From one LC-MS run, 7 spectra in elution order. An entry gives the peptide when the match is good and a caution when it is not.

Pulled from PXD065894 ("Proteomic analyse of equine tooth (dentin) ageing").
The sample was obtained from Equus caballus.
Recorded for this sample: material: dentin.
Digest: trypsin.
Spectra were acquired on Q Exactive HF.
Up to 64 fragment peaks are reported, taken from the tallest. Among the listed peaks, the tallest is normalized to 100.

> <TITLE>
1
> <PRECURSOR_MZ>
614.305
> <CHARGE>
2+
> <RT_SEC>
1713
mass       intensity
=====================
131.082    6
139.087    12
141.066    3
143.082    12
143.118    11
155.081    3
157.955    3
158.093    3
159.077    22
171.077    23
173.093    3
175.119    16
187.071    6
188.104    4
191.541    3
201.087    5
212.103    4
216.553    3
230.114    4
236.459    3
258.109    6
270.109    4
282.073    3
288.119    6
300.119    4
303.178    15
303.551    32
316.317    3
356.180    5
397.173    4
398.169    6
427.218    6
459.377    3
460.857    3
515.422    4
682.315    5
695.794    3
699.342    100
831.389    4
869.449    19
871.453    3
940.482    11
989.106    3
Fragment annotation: y1 175.12 | y3 303.18 | y9 869.45 | y10 940.48 | b2 159.08 | b3 288.12 | y1-NH3 158.09 | y7-NH3 682.32 | b2-H2O 141.07 | b3-H2O 270.11 | b5-H2O 398.17 | a2 131.08 | int P(ox)G-CO 143.08 | int GP 155.08 | int P(ox)G 171.08 | int EA-CO 173.09 | int GE 187.07 | int EA 201.09 | int GEA 258.11 | int P(ox)GPE 397.17
Peptide: TGEAGLP(ox)GPEGAR (prob. 65%)

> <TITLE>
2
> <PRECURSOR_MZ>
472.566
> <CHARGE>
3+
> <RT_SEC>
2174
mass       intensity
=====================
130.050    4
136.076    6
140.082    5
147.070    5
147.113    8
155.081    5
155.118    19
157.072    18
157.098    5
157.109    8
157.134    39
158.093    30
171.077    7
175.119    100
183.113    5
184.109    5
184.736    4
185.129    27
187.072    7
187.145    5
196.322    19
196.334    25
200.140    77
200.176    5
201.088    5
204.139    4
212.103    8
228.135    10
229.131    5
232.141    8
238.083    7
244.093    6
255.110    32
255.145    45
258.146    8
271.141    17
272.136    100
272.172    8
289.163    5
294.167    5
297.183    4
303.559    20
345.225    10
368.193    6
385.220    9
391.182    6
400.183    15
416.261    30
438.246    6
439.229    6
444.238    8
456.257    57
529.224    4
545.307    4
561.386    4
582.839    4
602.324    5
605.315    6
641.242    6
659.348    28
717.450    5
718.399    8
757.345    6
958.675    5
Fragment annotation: y1 175.12 | y2 232.14 | y3 345.23 | y4 416.26 | y5 545.31 | y6 602.32 | y7 659.35 | y9++ 444.24 | b1 157.10 | b2 271.14 | b3 400.18 | b4 529.22 | b6 757.35 | y1-H2O 157.11 | y1-NH3 158.09 | b5-NH3 641.24 | int GGE 244.09
Peptide: (cam)-VNEEEVGGEALGR (prob. 90%)
Theoretical neutral mass: 1414.6688 Da
Organism: Equus caballus

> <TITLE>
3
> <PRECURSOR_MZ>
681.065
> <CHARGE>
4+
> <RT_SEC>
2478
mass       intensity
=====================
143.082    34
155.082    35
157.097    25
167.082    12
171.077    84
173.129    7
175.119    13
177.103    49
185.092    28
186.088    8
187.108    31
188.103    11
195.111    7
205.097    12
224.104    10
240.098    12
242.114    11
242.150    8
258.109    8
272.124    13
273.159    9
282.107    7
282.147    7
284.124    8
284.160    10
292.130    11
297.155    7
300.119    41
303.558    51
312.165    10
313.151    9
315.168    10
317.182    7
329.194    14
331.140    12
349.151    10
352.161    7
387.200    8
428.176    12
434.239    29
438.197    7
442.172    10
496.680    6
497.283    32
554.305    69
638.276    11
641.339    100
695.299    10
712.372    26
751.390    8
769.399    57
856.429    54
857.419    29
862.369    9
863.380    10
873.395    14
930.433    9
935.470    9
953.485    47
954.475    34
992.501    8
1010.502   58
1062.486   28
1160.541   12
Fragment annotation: y1 175.12 | y3 329.19 | y5 497.28 | y6 554.31 | y7 641.34 | y8 712.37 | y9 769.40 | y10 856.43 | y11 953.49 | y12 1010.50 | b2 205.10 | b3 292.13 | b4 349.15 | b10 930.43 | y3-NH3 312.17 | y9-H2O 751.39 | y11-H2O 935.47 | y12-H2O 992.50 | b4-H2O 331.14 | a2 177.10 | int GP(ox)-CO 143.08 | int GP 155.08 | int PS-CO 157.10 | int PS-H2O 167.08 | int GP(ox) 171.08 | int PS 185.09 | int QG 186.09 | int GPS-H2O 224.10 | int EQ-H2O 240.10 | int GPS 242.11 | int LQ 242.15 | int EQ 258.11 | int P(ox)GE-H2O 282.11 | int GP(ox)P(ox) 284.12 | int P(ox)GE 300.12 | int PSGA 313.15 | int P(ox)GEQ 428.18 | int P(ox)GPP(ox)G 438.20
Peptide: GFSGLQGP(ox)P(ox)GPP(ox)GSP(ox)GEQGPSGASGPAGPR (prob. 30%) / GFSGLQGPP(ox)GP(ox)P(ox)GSP(ox)GEQGPSGASGPAGPR (prob. 5%)
The site of the modification is ambiguous.

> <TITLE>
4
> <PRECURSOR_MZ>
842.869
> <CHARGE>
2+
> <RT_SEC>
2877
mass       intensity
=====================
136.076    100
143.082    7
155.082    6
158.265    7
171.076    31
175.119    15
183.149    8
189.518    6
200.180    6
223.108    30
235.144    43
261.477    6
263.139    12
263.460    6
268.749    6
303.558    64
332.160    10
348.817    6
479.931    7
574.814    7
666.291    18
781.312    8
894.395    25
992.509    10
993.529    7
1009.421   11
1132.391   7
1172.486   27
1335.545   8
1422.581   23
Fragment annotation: y1 175.12 | y5 666.29 | y6 781.31 | y7 894.40 | y8 1009.42 | y9 1172.49 | y10 1335.55 | y11 1422.58 | b2 263.14 | b3-H2O 332.16 | a2 235.14 | imm(Y) 136.08
Peptide: VYSYYN(deam)LDETC(cam)TR (prob. 99%)
Theoretical neutral mass: 1683.7087 Da
Organism: Equus caballus

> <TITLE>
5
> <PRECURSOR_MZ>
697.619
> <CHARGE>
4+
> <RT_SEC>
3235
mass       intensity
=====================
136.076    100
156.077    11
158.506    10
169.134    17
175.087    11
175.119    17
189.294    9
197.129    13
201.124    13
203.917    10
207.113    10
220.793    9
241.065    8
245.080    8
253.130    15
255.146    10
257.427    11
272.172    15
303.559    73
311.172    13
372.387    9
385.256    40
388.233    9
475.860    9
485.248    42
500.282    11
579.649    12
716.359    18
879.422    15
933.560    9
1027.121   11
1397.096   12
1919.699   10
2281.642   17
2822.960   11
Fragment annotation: y1 175.12 | y2 272.17 | y3 385.26 | y4 500.28 | y6 716.36 | y7 879.42 | b4 485.25 | y2-NH3 255.15 | int SL 201.12 | imm(Y) 136.08
Peptide: VNRDSLQVSTPLRNN(deam)VIYSEDLPR at M+1 (prob. 40%) / VNRDSLQVSTPLRN(deam)NVIYSEDLPR at M+1 (prob. 35%) / VNRDSLQ(deam)VSTPLRNNVIYSEDLPR at M+1 (prob. 5%) / VN(deam)RDSLQVSTPLRNNVIYSEDLPR at M+1 (prob. 5%)
Organism: Equus caballus

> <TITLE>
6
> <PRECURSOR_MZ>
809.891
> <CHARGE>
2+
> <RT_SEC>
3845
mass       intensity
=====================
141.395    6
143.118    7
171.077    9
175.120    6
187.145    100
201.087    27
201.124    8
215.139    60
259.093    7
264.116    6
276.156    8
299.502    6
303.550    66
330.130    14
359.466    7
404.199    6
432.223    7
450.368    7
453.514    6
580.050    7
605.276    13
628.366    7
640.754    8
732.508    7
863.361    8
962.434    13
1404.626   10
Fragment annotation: y2 276.16 | y5 605.28 | y7 863.36 | y8 962.43 | y12 1404.63 | b2 215.14 | a2 187.15 | int AE 201.09 | int EE 259.09 | int AEE 330.13
Peptide: TLAEELVQ(deam)EAEEEK (prob. 85%)
Theoretical neutral mass: 1617.7621 Da
Organism: Equus caballus

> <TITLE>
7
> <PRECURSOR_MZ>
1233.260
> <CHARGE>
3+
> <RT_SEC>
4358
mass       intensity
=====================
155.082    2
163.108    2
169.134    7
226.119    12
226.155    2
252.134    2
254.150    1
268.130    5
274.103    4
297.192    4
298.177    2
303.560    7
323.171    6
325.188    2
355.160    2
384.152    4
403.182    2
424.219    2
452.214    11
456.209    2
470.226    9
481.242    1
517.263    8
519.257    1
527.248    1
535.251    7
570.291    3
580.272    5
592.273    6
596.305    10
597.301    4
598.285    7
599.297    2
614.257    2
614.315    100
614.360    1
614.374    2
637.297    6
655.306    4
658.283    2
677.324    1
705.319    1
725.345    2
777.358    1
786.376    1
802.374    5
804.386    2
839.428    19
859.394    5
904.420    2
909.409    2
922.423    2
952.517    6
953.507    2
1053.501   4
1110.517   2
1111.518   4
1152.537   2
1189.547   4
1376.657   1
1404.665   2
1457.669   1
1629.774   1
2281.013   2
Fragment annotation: y4 517.26 | y5 614.32 | y7 839.43 | y8 952.52 | b3 274.10 | b7 598.29 | b8 655.31 | b11 922.42 | b14 1189.55 | y5-H2O 596.31 | y6-NH3 725.35 | b5-H2O 384.15 | b7-H2O 580.27 | b8-H2O 637.30 | b11-H2O 904.42 | a7 570.29 | int GP 155.08 | int PQ 226.12 | int PGP 252.13 | int GPV 254.15 | int GPP(ox) 268.13 | int PQP 323.17 | int AGPV 325.19 | int P(ox)PGPPG 519.26 | int PP(ox)GP(ox)PG 535.25
Peptide: TGDAGPVGPP(ox)GP(ox)PGPPGP(ox)PGPPSGGFDFSFLPQPP(ox)QEK (prob. 10%) / TGDAGPVGP(ox)PGPP(ox)GPPGP(ox)PGPPSGGFDFSFLPQPP(ox)QEK (prob. 10%) / TGDAGPVGP(ox)PGP(ox)PGPP(ox)GPPGPPSGGFDFSFLPQPP(ox)QEK (prob. 10%) / TGDAGPVGP(ox)PGP(ox)PGPPGPP(ox)GPPSGGFDFSFLPQPP(ox)QEK (prob. 5%)
The site of the modification is ambiguous.